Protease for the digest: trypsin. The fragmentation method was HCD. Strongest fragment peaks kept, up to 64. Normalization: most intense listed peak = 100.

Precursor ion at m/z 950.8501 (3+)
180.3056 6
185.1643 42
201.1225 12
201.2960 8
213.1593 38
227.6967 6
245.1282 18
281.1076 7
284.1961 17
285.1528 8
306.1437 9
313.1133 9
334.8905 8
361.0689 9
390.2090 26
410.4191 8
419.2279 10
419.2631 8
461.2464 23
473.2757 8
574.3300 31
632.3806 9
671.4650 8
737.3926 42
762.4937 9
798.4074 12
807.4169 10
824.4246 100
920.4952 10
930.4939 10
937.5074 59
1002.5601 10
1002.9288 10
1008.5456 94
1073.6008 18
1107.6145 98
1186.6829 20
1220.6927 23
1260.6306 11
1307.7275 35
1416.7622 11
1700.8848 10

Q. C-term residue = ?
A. Arginine, symbol R.

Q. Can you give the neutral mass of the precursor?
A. 2849.528 Da, obtained as 3 × (m/z − 1.00728).

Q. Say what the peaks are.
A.
185.1643 a2
201.1225 internal-SI
213.1593 b2
284.1961 b3
306.1437 internal-AYA
390.2090 y3
419.2279 internal-AYAL
461.2464 y4
574.3300 y5
737.3926 y6
807.4169 b16-NH3++
824.4246 y7
937.5074 y8
1002.5601 b9
1008.5456 y9
1073.6008 b10
1107.6145 y10
1186.6829 b11
1220.6927 y11
1307.7275 y12

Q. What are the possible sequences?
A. LVAYALKNEALNDGASIVALSYIASQR (99%)

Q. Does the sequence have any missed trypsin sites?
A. missed=1; after K7.

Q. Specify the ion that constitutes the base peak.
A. Assignment for m/z 824.4246: y7, i.e. the last 7 residues (SYIASQR), charge 1+.